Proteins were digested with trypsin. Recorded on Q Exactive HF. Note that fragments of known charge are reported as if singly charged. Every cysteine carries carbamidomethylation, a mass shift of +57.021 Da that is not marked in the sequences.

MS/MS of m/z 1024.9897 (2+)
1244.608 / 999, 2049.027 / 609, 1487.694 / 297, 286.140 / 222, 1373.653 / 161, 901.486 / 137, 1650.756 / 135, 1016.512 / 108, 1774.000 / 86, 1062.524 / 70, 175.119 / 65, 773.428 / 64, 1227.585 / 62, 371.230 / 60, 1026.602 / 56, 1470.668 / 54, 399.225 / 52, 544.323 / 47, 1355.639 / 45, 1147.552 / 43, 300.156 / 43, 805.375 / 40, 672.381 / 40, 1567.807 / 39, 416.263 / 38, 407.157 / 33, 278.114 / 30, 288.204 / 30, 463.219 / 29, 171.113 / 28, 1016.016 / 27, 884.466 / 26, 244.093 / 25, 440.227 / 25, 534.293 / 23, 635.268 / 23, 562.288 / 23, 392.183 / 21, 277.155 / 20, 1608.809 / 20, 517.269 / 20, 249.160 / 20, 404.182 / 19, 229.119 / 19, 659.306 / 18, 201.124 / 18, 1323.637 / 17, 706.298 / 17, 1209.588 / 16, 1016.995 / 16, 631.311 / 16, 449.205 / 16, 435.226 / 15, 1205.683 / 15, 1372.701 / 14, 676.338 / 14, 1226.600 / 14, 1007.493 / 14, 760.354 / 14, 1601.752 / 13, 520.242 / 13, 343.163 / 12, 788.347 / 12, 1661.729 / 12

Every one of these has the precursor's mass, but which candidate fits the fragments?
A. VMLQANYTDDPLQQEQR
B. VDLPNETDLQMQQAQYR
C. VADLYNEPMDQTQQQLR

VADLYNEPMDQTQQQLR, listed as C. Compare the matched b and y ions: 1 for A, 1 for B and 19 for C.

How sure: near certain, 99%
Fragment matches:
- b2+, 171.113
- y1+, 175.119
- DL-CO internal, 201.124
- DL internal, 229.119
- NE internal, 244.093
- LY-CO internal, 249.160
- LY internal, 277.155
- YN internal, 278.114
- b3+, 286.140
- y2+, 288.204
- ADL internal, 300.156
- a4+, 371.230
- DLY internal, 392.183
- b4+, 399.225
- YNE internal, 407.157
- y3+, 416.263
- ADLY internal, 463.219
- LYNE internal, 520.242
- a5+, 534.293
- y4+, 544.323
- b5+, 562.288
- b6-NH3+, 659.306
- y5+, 672.381
- b6+, 676.338
- y6+, 773.428
- b7-NH3+, 788.347
- b7+, 805.375
- y7-NH3+, 884.466
- y7+, 901.486
- y8+, 1016.512
- y9+, 1147.552
- y10-H2O+, 1226.600
- y10-NH3+, 1227.585
- y10+, 1244.608
- y11-H2O+, 1355.639
- y11+, 1373.653
- y12-NH3+, 1470.668
- y12+, 1487.694
- y13+, 1650.756